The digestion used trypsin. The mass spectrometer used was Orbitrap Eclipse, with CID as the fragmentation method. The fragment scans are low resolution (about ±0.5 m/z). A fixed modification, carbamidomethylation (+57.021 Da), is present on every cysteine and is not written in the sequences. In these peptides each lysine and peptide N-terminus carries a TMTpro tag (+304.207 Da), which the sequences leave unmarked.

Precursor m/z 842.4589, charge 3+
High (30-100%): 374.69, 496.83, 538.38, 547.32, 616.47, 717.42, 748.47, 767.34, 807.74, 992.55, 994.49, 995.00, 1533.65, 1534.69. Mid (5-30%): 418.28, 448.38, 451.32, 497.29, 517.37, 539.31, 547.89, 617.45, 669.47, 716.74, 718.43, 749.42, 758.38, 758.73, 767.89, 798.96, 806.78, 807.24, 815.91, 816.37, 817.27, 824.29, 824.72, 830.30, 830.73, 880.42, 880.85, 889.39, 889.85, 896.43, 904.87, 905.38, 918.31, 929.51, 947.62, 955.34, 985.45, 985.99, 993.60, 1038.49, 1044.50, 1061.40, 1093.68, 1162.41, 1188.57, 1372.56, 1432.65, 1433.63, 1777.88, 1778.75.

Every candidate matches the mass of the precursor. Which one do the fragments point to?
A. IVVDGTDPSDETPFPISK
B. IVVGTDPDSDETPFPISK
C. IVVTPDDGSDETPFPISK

C

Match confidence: 99%
Annotation: 451.32 y(1), 538.38 y(2), 748.47 y(4), 374.69 y(4)++, 448.38 y(5)++, 992.55 y(6), 496.83 y(6)++, 1093.68 y(7), 547.32 y(7)++, 669.47 y(9)++, 798.96 y(12)++, 904.87 y(14)++, 955.34 y(15)++, 418.28 b(1), 517.37 b(2), 616.47 b(3), 717.42 b(4), 929.51 b(6), 1044.50 b(7), 1188.57 b(9), 1432.65 b(11), 716.74 b(11)++, 1533.65 b(12), 767.34 b(12)++, 815.91 b(13)++, 1777.88 b(14), 889.39 b(14)++, 994.49 b(16)++, 1038.49 b(17)++, 758.38 b(12)-H2O++, 880.42 b(14)-H2O++, 985.45 b(16)-H2O++, 539.31 y(2) M+1, 617.45 b(3) M+1, 718.43 b(4) M+1, 749.42 y(4) M+1, 993.60 y(6) M+1, 1433.63 b(11) M+1, 1534.69 b(12) M+1, 1778.75 b(14) M+1